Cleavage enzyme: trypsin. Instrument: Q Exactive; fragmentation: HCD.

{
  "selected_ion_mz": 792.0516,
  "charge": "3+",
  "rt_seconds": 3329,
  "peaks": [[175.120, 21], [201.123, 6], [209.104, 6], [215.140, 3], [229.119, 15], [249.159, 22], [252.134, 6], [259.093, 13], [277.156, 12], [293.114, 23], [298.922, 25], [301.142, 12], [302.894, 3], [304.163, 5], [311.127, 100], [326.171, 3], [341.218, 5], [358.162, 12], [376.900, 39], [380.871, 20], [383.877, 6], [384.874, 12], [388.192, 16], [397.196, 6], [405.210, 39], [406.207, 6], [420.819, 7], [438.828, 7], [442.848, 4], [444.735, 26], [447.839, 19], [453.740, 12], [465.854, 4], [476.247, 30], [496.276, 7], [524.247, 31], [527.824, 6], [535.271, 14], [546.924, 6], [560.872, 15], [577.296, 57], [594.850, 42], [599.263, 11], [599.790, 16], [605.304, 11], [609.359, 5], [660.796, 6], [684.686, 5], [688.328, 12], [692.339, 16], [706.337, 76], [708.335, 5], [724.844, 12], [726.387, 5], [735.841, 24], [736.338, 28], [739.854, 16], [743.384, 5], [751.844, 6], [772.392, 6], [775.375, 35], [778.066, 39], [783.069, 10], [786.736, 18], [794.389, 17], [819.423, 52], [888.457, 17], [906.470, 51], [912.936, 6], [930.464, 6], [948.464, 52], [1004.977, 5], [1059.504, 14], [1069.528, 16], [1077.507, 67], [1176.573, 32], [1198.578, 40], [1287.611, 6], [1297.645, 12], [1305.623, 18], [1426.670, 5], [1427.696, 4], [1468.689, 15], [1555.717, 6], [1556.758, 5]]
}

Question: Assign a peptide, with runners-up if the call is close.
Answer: {"AHSLDPATLYEVEELETATER": "99%"}

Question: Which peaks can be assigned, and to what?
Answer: y1 = 175.12, internal-SL = 201.12, b2 = 209.10, internal-TL = 215.14, internal-LD = 229.12, internal-LY-CO = 249.16, internal-EE = 259.09, internal-LY = 277.16, internal-YE = 293.11, y2 = 304.16, internal-LDP = 326.17, internal-EVE = 358.16, b8-H2O++ = 388.19, b8++ = 397.20, y3 = 405.21, b9-H2O++ = 444.74, b9++ = 453.74, y4 = 476.25, b5 = 524.25, b10++ = 535.27, y5 = 577.30, b11++ = 599.79, y6-H2O = 688.33, b7 = 692.34, y6 = 706.34, b8-H2O = 775.38, y7 = 819.42, b9-H2O = 888.46, b9 = 906.47, y8 = 948.46, y9-H2O = 1059.50, b10 = 1069.53, y9 = 1077.51, y10 = 1176.57, b11 = 1198.58, y11-H2O = 1287.61, b12 = 1297.65, y11 = 1305.62, y12 = 1468.69, b14 = 1555.72